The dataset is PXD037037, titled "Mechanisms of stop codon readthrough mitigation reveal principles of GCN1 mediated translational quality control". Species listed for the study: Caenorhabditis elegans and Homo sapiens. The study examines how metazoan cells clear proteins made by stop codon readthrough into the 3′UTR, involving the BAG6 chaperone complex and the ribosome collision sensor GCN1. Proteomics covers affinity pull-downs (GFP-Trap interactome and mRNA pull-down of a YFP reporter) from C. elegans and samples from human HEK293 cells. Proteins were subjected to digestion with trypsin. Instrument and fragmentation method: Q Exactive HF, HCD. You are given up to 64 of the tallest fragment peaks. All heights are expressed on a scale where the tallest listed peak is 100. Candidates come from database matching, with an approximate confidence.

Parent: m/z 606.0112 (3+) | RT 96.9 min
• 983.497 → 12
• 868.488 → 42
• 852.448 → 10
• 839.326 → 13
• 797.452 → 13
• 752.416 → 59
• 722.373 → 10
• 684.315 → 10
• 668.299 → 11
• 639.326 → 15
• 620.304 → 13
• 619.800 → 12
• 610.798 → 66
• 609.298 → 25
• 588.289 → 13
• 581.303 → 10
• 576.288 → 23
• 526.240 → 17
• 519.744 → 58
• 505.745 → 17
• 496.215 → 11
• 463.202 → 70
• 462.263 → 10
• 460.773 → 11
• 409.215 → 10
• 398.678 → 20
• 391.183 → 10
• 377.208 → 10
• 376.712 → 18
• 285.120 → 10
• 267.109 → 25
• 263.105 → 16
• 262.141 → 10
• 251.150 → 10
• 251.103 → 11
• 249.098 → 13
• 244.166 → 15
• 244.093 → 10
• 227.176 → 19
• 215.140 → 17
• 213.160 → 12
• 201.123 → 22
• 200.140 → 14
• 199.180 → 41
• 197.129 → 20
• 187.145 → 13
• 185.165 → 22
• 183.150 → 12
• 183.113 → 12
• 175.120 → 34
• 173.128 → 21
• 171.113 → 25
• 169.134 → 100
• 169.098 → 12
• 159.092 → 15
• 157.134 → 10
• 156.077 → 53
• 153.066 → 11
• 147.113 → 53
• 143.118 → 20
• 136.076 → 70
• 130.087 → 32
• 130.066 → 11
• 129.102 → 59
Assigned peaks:
147.113 → y1
187.145 → y3++
797.452 → y7
868.488 → y8
227.176 → b2
752.416 → b7
376.712 → b7++
722.373 → b14++
129.102 → y1-H2O
130.087 → y1-NH3
199.180 → a2
Candidate peptides:
1. LIIHGAM[Oxidation]PVAEASHLIK (90%)
Modified residues: oxidation on M7; Elemental formula: C82H138N22O22S; Theoretical neutral mass: 1815.0077 Da; Precursor mass error: +2.3 ppm; Backbone bonds with an ion: 6 of 16; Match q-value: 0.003; Organism: Caenorhabditis elegans; Order taken from the database: I3-M7, P8-V9, E11-H14